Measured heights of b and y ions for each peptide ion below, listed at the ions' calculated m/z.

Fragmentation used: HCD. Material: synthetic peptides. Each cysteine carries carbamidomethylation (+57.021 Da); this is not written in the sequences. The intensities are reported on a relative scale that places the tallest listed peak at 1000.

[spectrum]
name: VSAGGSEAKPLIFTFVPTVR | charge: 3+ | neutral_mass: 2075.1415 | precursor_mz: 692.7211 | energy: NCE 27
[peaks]
> mz:175.119 ab:84 "y1"
> mz:187.108 ab:263 "b2"
> mz:315.166 ab:76 "b4"
> mz:472.288 ab:1000 "y4"
> mz:483.774 ab:79 "y8(2+)"
> mz:571.356 ab:341 "y5"
> mz:629.346 ab:142 "b13(2+)"
> mz:679.869 ab:88 "b14(2+)"
> mz:718.425 ab:548 "y6"
> mz:819.472 ab:562 "y7"
> mz:852.988 ab:130 "y15(2+)"
> mz:881.499 ab:163 "y16(2+)"
> mz:901.988 ab:109 "b18(2+)"
> mz:910.009 ab:566 "y17(2+)"
> mz:945.528 ab:738 "y18(2+)"
> mz:966.541 ab:370 "y8"
> mz:989.044 ab:503 "y19(2+)"
> mz:997.531 ab:109 "b11"
> mz:1110.615 ab:188 "b12"
> mz:1289.762 ab:135 "y11"

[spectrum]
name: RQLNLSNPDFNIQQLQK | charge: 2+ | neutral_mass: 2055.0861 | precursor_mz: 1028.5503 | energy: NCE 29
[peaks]
> mz:147.113 ab:72 "y1"
> mz:275.171 ab:268 "y2"
> mz:285.167 ab:50 "b2"
> mz:388.255 ab:314 "y3"
> mz:398.251 ab:65 "b3"
> mz:512.294 ab:97 "b4"
> mz:516.314 ab:222 "y4"
> mz:519.770 ab:26 "b9(2+)"
> mz:593.304 ab:87 "b10(2+)"
> mz:625.378 ab:174 "b5"
> mz:644.373 ab:229 "y5"
> mz:650.326 ab:163 "b11(2+)"
> mz:706.868 ab:253 "b12(2+)"
> mz:712.410 ab:207 "b6"
> mz:757.457 ab:78 "y6"
> mz:770.897 ab:128 "b13(2+)"
> mz:826.453 ab:1000 "b7"
> mz:834.926 ab:333 "b14(2+)"
> mz:871.500 ab:102 "y7"
> mz:891.468 ab:146 "b15(2+)"
> mz:923.506 ab:33 "b8"
> mz:955.498 ab:64 "b16(2+)"
> mz:1018.568 ab:271 "y8"
> mz:1038.533 ab:619 "b9"
> mz:1133.595 ab:28 "y9"
> mz:1185.601 ab:222 "b10"
> mz:1230.648 ab:276 "y10"
> mz:1299.644 ab:287 "b11"
> mz:1344.691 ab:73 "y11"
> mz:1412.728 ab:398 "b12"
> mz:1431.723 ab:54 "y12"
> mz:1540.787 ab:328 "b13"
> mz:1544.807 ab:26 "y13"
> mz:1658.850 ab:17 "y14"
> mz:1668.845 ab:225 "b14"
> mz:1781.929 ab:206 "b15"
> mz:1909.988 ab:38 "b16"

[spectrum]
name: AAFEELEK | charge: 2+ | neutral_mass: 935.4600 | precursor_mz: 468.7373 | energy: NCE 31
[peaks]
> mz:143.081 ab:614 "b2"
> mz:147.113 ab:173 "y1"
> mz:276.155 ab:254 "y2"
> mz:290.150 ab:43 "b3"
> mz:324.166 ab:1 "y5(2+)"
> mz:389.239 ab:273 "y3"
> mz:397.700 ab:316 "y6(2+)"
> mz:419.193 ab:9 "b4"
> mz:433.219 ab:16 "y7(2+)"
> mz:518.282 ab:480 "y4"
> mz:548.235 ab:8 "b5"
> mz:647.325 ab:688 "y5"
> mz:661.319 ab:2 "b6"
> mz:794.393 ab:1000 "y6"
> mz:865.430 ab:215 "y7"

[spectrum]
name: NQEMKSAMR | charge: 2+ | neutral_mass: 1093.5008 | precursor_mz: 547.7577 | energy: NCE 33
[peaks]
> mz:175.119 ab:479 "y1"
> mz:243.109 ab:568 "b2"
> mz:372.151 ab:297 "b3"
> mz:377.197 ab:134 "y3"
> mz:464.229 ab:541 "y4"
> mz:490.736 ab:165 "y8(2+)"
> mz:592.324 ab:347 "y5"
> mz:723.364 ab:579 "y6"
> mz:852.407 ab:1000 "y7"

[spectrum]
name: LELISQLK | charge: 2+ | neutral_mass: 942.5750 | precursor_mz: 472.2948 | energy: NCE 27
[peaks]
> mz:147.113 ab:22 "y1"
> mz:243.134 ab:667 "b2"
> mz:260.197 ab:38 "y2"
> mz:294.689 ab:9 "y5(2+)"
> mz:351.231 ab:24 "y6(2+)"
> mz:356.218 ab:119 "b3"
> mz:388.255 ab:22 "y3"
> mz:469.302 ab:5 "b4"
> mz:475.287 ab:330 "y4"
> mz:588.372 ab:323 "y5"
> mz:701.456 ab:1000 "y6"
> mz:830.498 ab:245 "y7"

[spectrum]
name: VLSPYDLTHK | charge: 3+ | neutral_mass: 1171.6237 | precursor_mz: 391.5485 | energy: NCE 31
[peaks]
> mz:147.113 ab:217 "y1"
> mz:213.160 ab:265 "b2"
> mz:249.655 ab:28 "y4(2+)"
> mz:284.172 ab:555 "y2"
> mz:300.192 ab:77 "b3"
> mz:385.219 ab:363 "y3"
> mz:388.701 ab:58 "y6(2+)"
> mz:397.245 ab:21 "b4"
> mz:437.227 ab:952 "y7(2+)"
> mz:480.743 ab:143 "y8(2+)"
> mz:498.303 ab:290 "y4"
> mz:613.330 ab:805 "y5"
> mz:776.394 ab:1000 "y6"
> mz:873.446 ab:253 "y7"
> mz:960.479 ab:42 "y8"

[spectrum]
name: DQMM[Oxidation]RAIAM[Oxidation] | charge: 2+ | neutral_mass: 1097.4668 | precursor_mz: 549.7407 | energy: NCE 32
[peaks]
> mz:166.053 ab:1000 "y1"
> mz:237.090 ab:506 "y2"
> mz:244.093 ab:203 "b2"
> mz:350.174 ab:23 "y3"
> mz:577.313 ab:56 "y5"
> mz:724.348 ab:89 "y6"
> mz:749.307 ab:93 "b6"
> mz:855.389 ab:117 "y7"
> mz:862.391 ab:102 "b7"